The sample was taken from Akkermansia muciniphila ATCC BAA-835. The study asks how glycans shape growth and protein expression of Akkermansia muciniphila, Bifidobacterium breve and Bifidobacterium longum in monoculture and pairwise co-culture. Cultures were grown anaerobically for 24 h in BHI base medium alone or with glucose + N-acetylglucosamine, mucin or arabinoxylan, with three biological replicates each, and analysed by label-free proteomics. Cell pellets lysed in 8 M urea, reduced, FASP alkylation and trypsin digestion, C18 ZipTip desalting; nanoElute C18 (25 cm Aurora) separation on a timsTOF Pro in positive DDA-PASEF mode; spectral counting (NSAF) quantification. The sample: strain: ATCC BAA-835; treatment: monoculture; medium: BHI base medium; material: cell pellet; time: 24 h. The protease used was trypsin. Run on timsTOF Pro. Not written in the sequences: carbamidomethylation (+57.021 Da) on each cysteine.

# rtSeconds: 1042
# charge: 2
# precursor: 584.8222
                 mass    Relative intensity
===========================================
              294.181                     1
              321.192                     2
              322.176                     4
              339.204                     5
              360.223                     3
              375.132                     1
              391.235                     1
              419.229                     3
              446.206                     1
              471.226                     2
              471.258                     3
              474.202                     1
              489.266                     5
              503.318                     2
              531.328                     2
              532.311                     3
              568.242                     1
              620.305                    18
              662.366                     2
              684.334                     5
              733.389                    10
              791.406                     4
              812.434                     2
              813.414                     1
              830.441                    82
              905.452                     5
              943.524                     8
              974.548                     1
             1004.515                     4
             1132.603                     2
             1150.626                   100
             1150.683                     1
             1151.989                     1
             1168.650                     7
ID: QPIPLMENVK
Probability correct: 99%
Modified residues: none
Calculated monoisotopic mass: 1167.6322 Da
Mass error: -2.0 ppm
Protein: Aminoglycoside phosphotransferase domain-containing protein (Amuc_0030, B2UL88)
Residues: 57-66
Taxon: Akkermansia muciniphila
Order not shown by the fragments: Q1-P2, N8-K10
Ions assigned: b3-H2O at 321.192, b3-NH3 at 322.176, b3 at 339.204, y3 at 360.223, internal MEN at 375.132, b4-NH3 at 419.229, internal PLME at 471.226, y4-H2O at 471.258, internal MENV at 474.202, y4 at 489.266, b5-H2O at 531.328, b5-NH3 at 532.311, y5 at 620.305, b6-H2O at 662.366, internal PLMENV at 684.334, y6 at 733.389, b7-H2O at 791.406, y7-H2O at 812.434, y7-NH3 at 813.414, y7 at 830.441, b8-H2O at 905.452, y8 at 943.524, b9-H2O at 1004.515